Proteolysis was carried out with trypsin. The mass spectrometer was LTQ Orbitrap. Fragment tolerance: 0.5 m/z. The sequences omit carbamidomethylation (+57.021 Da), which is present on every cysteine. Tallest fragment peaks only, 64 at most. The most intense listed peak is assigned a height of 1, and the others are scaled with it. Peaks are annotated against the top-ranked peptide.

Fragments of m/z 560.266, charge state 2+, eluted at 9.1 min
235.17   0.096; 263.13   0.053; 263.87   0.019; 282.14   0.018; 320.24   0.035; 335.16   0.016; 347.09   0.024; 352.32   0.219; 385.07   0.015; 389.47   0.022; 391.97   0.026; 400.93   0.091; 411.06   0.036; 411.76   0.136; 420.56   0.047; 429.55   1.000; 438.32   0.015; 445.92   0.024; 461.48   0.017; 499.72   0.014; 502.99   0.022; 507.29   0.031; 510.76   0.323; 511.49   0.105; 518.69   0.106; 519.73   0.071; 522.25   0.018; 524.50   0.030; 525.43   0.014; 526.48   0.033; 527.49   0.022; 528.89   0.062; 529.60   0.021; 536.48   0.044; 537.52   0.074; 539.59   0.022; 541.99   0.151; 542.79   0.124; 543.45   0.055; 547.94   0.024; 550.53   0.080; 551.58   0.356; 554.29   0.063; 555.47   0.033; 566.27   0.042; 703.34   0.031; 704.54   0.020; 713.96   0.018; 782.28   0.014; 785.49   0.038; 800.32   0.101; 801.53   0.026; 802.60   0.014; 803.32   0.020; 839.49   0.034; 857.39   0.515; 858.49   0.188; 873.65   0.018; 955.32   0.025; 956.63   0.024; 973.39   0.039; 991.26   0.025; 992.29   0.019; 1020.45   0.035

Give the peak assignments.
235.17 a2, 263.13 b2, 320.24 b3, 335.16 y3, 352.32 y6²⁺, 400.93 y7²⁺, 429.55 y8²⁺, 510.76 y9²⁺, 551.58 parent-H2O²⁺, 554.29 b5, 566.27 y5, 703.34 y6, 800.32 y7, 857.39 y8, 858.49 y8+i, 955.32 b9-H2O, 973.39 b9, 1020.45 y9

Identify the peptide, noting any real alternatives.
#1 VYGPHCASTK, 99%

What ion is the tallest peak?
m/z 429.55 is y8²⁺: the last 8 residues (GPHCASTK), charge 2+.